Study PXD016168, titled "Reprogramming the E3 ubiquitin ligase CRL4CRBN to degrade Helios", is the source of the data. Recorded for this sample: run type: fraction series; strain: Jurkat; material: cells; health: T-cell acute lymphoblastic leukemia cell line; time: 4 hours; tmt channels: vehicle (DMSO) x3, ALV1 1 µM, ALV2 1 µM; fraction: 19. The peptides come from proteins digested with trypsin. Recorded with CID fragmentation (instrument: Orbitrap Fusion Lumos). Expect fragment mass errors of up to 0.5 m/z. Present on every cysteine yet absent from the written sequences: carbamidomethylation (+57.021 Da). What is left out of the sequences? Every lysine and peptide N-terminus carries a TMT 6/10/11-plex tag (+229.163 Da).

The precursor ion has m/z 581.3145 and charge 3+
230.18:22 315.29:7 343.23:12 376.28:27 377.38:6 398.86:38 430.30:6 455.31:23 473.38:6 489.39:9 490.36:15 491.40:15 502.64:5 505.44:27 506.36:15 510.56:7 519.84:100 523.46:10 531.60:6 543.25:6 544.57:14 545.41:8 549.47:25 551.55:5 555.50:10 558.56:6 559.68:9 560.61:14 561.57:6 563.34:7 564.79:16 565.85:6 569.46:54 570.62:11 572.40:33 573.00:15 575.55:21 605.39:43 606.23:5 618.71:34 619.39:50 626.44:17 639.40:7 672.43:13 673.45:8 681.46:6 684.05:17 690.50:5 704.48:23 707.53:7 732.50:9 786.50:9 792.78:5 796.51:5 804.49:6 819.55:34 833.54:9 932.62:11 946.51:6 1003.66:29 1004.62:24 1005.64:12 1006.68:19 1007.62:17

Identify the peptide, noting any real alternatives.
#1 WQHDLEVNDK: 0.99

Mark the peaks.
376.28 = y1; 377.38 = y1 isotope; 398.86 = b4(2+); 455.31 = b5(2+); 473.38 = y2-H2O; 519.84 = b6(2+); 531.60 = y7(2+); 569.46 = b7(2+); 575.55 = precursor-H2O(3+); 605.39 = y3; 606.23 = y3 isotope; 626.44 = b8(2+); 681.46 = b3; 684.05 = b9(2+); 704.48 = y4; 796.51 = b4; 833.54 = y5; 946.51 = y6